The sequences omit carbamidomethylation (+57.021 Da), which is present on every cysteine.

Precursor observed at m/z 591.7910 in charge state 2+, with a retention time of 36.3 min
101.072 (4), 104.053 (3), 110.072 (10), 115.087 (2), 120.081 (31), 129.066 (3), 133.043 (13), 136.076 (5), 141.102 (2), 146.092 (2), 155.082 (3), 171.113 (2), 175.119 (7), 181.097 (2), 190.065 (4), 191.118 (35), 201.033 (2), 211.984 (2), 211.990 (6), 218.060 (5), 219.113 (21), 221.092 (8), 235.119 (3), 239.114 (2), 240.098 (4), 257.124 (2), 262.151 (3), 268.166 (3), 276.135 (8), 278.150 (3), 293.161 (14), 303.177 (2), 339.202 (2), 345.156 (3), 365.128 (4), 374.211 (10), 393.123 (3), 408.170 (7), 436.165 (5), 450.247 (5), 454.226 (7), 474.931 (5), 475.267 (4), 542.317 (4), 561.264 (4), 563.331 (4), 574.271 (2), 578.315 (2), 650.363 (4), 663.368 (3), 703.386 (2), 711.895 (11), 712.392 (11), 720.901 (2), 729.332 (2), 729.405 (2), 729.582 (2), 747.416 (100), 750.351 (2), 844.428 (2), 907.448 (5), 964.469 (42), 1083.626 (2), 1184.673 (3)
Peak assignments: 101.07 [immonium Q], 120.08 [immonium F], 133.04 [immonium C(cam)], 175.12 [y1], 190.07 [int(GC-CO)], 191.12 [a2], 218.06 [int(GC)], 219.11 [b2], 276.14 [b3], 303.18 [y2], 365.13 [int(FGC)], 374.21 [y6^2+], 408.17 [a4], 436.17 [b4], 450.25 [y3], 454.23 [y7^2+], 563.33 [y4], 650.36 [y5], 729.41 [y6-H2O], 747.42 [y6], 907.45 [y7], 964.47 [y8]
Hits:
1. AFGCPSLFQR - high
Intensity explained: 68%
Cleavages seen: 8 of 9
From protein: Zinc finger protein 823 (ZNF823, P16415)
Measured neutral mass: 1181.567 Da

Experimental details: Sampled organism(s): Homo sapiens. Digestion: trypsin. The method of fragmentation was HCD.